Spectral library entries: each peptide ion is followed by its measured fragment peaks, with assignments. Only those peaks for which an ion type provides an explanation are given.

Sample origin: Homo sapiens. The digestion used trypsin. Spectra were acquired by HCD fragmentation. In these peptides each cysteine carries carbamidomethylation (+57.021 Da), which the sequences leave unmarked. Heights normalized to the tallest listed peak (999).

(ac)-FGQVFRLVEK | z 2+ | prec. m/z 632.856
101.071; 186 [imm(Q)]
102.055; 96 [imm(E)]
120.081; 376 [imm(F)]
129.102; 343 [y(1)-H2O]
130.086; 284 [y(1)-NH3]
147.113; 615 [y(1)]
162.091; 999 [a(1)]
186.086; 82 [internal GQ]
219.112; 210 [a(2)]
229.097; 372 [b(2)-H2O]
247.108; 320 [b(2)]
258.145; 467 [y(2)-H2O]
276.155; 566 [y(2)]
347.173; 133 [a(3)]
357.159; 103 [b(3)-H2O]
375.167; 658 [b(3)]
375.224; 91 [y(3)]
380.201; 70 [b(6)-H2O^2]
389.209; 153 [b(6)^2]
445.751; 85 [b(7)^2]
446.251; 86 [b(7)^2 M+1]
474.238; 72 [b(4)]
538.316; 185 [y(9)^2]
623.851; 778 [prec-H2O^2]
624.351; 900 [prec-NH3^2]
644.412; 156 [y(5)]
773.473; 72 [y(6)-H2O]
791.478; 717 [y(6)]
873.531; 82 [y(7)-NH3]
890.547; 605 [y(7)]
971.554; 67 [b(8)-H2O]
989.555; 496 [b(8)]
1018.606; 301 [y(8)]
1075.628; 409 [y(9)]
1118.606; 478 [b(9)]
Confidence in the match: confident, 99%

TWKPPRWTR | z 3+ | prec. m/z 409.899
159.093; 67 [imm(W)]
175.121; 74 [y(1)]
226.157; 26 [internal KP]
260.142; 318 [a(2)]
288.137; 104 [b(2)]
358.205; 61 [y(5)^2]
376.216; 45 [y(8)^3]
397.727; 12 [y(6)-H2O^2]
398.221; 78 [b(3)-H2O]
403.896; 55 [prec-H2O^3]
406.733; 835 [y(6)^2]
461.772; 51 [y(7)-H2O^2]
462.268; 110 [y(7)-NH3^2]
470.781; 999 [y(7)^2]
555.308; 11 [y(8)-NH3^2]
563.822; 211 [y(8)^2]
618.357; 11 [y(4)]
698.378; 50 [y(5)-NH3]
715.404; 34 [y(5)]
795.430; 38 [y(6)-NH3]
812.455; 25 [y(6)]
Confidence in the match: confident, 99%